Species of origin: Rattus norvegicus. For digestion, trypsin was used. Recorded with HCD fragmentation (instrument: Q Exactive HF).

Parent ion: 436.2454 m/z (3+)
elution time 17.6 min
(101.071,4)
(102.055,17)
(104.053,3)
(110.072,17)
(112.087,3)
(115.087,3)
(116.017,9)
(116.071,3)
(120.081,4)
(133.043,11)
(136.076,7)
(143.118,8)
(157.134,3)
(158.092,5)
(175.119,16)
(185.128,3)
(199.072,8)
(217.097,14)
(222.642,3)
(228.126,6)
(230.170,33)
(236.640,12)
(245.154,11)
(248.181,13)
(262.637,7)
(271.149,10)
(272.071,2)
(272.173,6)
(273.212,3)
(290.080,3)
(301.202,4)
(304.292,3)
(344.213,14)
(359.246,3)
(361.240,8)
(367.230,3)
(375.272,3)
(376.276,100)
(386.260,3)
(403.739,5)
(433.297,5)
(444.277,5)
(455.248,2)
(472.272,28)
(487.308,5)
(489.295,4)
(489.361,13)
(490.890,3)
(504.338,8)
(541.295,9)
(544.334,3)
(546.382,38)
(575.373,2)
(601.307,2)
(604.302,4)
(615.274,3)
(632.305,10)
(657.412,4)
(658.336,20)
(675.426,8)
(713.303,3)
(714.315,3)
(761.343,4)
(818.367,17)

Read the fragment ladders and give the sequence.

The 3+ precursor ion, m/z 436.2454, has neutral mass 1305.714 Da.

y ladder, read from the C-terminal end, beginning with water plus a proton (19.018):
y1 376.276: +357.258 = K(+229.16)
y2 489.361: +113.085 = L/I
y3 546.382: +57.021 = G
y4 675.426: +129.044 = E
Mass difference, last y ion to MH+: 631.30 = an unassigned stretch

b series (read from the N-terminus; start 1.007, a proton):
b1 344.213: +343.206 = N with the terminal +229.16
b2 472.272: +128.059 = Q
b3 632.305: +160.033 = C(+57.02)
b4 761.343: +129.038 = E
b5 818.367: +57.024 = G
From the final b ion to the whole peptide (MH+ minus water): 470.34 = possibly K(+229.16) + L/I

The assignment is [+229.1629]-NQC[+57.0215]EGIK[+229.1629], and calculation gives its mass as 1305.712 Da. The mass differences alone cannot distinguish L from I.

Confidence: confident, 99%
Matched peaks:
376.276 → y(1)
546.382 → y(3)
230.170 → whole tag
472.272 → b(2)
102.055 → immonium E
818.367 → b(5)
344.213 → b(1)
489.361 → y(2)
133.043 → immonium C(cam)
632.305 → b(3)
675.426 → y(4)
444.277 → a(2)
657.412 → y(4)-H2O
604.302 → a(3)
761.343 → b(4)
101.071 → immonium Q
290.080 → C[+57.0215]E internal
359.246 → y(1)-NH3
615.274 → b(3)-NH3
455.248 → b(2)-NH3
272.071 → C[+57.0215]E-H2O internal